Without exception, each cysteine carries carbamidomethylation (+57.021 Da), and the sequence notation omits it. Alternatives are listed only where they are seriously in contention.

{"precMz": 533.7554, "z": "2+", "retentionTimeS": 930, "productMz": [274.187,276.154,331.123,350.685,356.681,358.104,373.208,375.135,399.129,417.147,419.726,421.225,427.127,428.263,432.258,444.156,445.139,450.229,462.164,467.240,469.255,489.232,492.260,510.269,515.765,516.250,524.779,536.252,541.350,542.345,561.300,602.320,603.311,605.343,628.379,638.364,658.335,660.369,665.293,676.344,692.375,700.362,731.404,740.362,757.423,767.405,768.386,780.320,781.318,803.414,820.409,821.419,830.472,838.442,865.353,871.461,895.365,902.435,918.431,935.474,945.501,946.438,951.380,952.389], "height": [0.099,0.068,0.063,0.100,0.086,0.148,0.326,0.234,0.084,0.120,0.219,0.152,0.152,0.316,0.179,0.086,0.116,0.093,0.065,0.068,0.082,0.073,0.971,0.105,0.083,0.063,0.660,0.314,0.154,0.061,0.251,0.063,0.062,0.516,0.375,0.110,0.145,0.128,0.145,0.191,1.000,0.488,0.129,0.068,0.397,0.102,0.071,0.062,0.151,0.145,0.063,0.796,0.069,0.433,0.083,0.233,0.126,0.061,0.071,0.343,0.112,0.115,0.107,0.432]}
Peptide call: MNESIAM[Oxidation]VR
Assignment confidence: 99%
Modified residues: oxidation on M7
Calculated mass: 1065.4947 Da
Precursor mass error: +1.4 ppm
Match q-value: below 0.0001
From protein: PspA/IM30 family protein (MXAN_5703, Q1D0I2)
Species: Myxococcus xanthus
Observed mass: 1065.496 Da
Order taken from the database: V8-R9
Identified fragments:
692.375 → y(6)+
492.260 → y(4)+
821.419 → y(7)+
605.343 → y(5)+
757.423 → y(7)-CH4SO+
628.379 → y(6)-CH4SO+
935.474 → y(8)+
428.263 → y(4)-CH4SO+
375.135 → b(3)+
871.461 → y(8)-CH4SO+
541.350 → y(5)-CH4SO+
421.225 → y(3)+
358.104 → b(3)-NH3+
803.414 → y(7)-H2O+
445.139 → b(4)-NH3+
274.187 → y(2)+
444.156 → b(4)-H2O+
918.431 → y(8)-NH3+
462.164 → b(4)+
331.123 → internal NES

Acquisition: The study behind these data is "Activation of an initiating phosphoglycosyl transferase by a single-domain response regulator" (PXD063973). The sample material stems from Myxococcus xanthus DK 1622. Conditions of this sample: strain: DK1622 background; material: cells. Cleaved with trypsin. Peptides were fragmented with HCD and the spectra were recorded on Orbitrap Exploris 480.